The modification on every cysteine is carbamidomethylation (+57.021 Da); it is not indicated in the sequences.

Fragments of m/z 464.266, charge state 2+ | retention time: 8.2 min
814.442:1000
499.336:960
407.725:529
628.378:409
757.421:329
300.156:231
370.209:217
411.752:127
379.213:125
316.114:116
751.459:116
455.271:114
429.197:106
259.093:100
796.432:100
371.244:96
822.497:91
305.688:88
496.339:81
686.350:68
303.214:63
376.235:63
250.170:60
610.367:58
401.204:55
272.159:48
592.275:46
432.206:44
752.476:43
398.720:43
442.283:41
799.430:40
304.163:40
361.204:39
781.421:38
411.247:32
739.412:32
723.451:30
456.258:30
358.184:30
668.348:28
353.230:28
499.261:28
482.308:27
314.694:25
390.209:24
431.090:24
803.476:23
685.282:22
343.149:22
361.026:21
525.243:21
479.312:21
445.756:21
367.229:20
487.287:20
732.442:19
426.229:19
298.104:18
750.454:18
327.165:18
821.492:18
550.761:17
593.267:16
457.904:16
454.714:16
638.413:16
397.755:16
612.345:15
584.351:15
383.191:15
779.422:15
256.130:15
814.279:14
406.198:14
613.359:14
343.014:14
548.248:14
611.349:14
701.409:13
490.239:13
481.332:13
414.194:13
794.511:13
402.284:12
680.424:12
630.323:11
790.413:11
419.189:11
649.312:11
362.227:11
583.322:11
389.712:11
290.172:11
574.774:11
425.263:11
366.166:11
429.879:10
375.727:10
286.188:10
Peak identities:
  250.170 y4++
  259.093 EE internal
  272.159 a3
  286.188 y2-NH3
  298.104 GEE-H2O internal
  300.156 b3
  303.214 y2
  305.688 y5-H2O++
  314.694 y5++
  316.114 GEE internal
  353.230 PVR internal
  370.209 y6-H2O++
  379.213 y6++
  398.720 y7-H2O++
  401.204 a4
  402.284 y3
  407.725 y7++
  429.197 b4
  482.308 y4-NH3
  499.336 y4
  610.367 y5-H2O
  611.349 y5-NH3
  628.378 y5
  739.412 y6-H2O
  757.421 y6
  781.421 b7
  796.432 y7-H2O
  814.442 y7
Call: LGEEPVRK
Reliability: very strong, 99%
Elemental formula: C40H70N12O13
Cleavages seen: 7 of 7
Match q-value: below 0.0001
Neutral mass: 926.517 Da
Residues the ladder does not order: none

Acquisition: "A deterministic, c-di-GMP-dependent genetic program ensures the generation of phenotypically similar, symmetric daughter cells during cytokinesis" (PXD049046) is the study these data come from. The sample was sourced from Myxococcus xanthus. Protease for the digest: trypsin. Mass spectrometer: Orbitrap Exploris 480. Fragmentation method: HCD.